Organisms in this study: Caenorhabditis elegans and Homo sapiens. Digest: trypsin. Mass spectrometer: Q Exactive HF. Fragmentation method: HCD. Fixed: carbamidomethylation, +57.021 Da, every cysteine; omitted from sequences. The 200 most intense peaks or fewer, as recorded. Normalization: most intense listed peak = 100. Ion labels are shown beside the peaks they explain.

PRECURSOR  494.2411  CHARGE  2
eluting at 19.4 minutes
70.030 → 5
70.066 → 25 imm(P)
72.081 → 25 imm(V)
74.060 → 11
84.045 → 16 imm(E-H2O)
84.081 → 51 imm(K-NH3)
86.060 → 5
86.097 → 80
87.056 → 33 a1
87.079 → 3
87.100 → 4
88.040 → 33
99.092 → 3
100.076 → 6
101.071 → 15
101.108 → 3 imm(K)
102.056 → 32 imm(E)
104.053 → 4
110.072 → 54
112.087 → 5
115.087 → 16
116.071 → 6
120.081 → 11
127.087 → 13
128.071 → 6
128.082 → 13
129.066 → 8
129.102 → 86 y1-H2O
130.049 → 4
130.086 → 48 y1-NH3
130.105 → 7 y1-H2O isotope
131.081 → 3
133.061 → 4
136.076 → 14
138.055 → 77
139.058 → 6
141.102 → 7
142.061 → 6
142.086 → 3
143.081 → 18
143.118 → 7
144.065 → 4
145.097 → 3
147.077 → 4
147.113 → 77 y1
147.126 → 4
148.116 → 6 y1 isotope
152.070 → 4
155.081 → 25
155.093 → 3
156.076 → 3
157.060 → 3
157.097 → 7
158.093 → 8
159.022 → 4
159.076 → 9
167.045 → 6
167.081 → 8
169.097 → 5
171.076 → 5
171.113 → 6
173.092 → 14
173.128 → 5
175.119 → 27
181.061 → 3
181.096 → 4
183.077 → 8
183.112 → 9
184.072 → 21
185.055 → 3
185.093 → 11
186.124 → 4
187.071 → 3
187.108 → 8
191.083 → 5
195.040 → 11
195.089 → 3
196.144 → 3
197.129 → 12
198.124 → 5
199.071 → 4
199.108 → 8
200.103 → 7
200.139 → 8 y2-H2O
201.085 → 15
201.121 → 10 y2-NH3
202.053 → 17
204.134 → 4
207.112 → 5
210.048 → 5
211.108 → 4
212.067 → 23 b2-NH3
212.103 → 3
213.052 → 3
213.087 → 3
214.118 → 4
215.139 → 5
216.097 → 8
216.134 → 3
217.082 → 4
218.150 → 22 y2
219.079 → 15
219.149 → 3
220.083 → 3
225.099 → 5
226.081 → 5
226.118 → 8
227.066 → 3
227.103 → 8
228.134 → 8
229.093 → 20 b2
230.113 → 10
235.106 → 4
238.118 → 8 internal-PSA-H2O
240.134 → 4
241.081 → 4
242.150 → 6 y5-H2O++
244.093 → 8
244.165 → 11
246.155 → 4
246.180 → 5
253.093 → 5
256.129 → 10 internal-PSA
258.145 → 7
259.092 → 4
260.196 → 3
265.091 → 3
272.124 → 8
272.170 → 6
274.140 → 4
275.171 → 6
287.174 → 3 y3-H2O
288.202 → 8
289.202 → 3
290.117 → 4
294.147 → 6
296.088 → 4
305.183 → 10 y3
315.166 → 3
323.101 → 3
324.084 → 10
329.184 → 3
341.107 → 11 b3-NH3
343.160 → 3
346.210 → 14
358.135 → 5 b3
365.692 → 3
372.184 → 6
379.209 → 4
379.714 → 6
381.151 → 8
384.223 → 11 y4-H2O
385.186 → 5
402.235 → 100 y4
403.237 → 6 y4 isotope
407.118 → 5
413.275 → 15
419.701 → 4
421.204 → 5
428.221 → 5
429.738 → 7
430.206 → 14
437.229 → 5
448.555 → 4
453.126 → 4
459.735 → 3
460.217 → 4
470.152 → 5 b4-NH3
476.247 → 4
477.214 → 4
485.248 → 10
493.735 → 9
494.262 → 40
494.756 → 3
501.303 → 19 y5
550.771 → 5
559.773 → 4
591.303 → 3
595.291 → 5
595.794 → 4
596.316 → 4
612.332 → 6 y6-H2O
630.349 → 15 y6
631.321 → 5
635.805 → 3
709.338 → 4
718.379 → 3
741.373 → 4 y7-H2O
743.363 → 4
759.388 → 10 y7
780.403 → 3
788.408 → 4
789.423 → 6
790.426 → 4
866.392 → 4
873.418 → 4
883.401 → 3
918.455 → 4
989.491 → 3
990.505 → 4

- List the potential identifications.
  NNEEVPSAK
Reliability: firm

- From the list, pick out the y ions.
  y1, y2, y3, y4, y5, y6 and y7.